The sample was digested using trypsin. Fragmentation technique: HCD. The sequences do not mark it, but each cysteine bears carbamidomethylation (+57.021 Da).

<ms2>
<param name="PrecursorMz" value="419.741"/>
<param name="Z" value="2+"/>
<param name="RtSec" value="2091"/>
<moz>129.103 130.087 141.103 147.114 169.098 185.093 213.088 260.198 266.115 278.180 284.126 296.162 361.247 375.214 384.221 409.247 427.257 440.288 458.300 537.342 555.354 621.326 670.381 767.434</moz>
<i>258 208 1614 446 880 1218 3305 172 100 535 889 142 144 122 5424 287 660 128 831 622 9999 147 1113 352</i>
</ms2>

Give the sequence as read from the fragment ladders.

At charge 2+, a precursor m/z of 419.741 gives a neutral mass of 837.467 Da.

Stepping through the y ions from the C-terminus, beginning from water plus a proton (19.018):
y1 147.114: +128.096 = K
y2 260.198: +113.084 = L/I
y3 361.247: +101.049 = T
y4 458.300: +97.053 = P
y5 555.354: +97.054 = P
y6 670.381: +115.027 = D
y7 767.434: +97.053 = P
Taking the last y ion from MH+ leaves 71.04 = A

Take a proton (1.007) as the start and read the b series from the N-terminus:
b2 169.098: +168.091 = a gap that may be A + P (this step gives no order)
b3 284.126: +115.028 = D

With a calculated mass of 837.460 Da, APDPPTLK is the matched peptide. Telling L from I takes more than these masses.

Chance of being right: 0.99
Annotation: 147.114 y1 +K, 260.198 y2 +L, 361.247 y3 +T, 458.300 y4 +P, 555.354 y5 +P, 278.180 y5^2, 670.381 y6 +D, 767.434 y7 +P, 384.221 y7^2, 169.098 b2 +AP, 284.126 b3 +D, 129.103 y1-H2O, 130.087 y1-NH3, 440.288 y4-H2O, 537.342 y5-H2O, 375.214 y7-H2O^2, 266.115 b3-H2O, 141.103 a2, 185.093 internal PD-CO, 213.088 internal PD, 296.162 internal PPT, 409.247 internal PPTL, 621.326 internal PDPPTL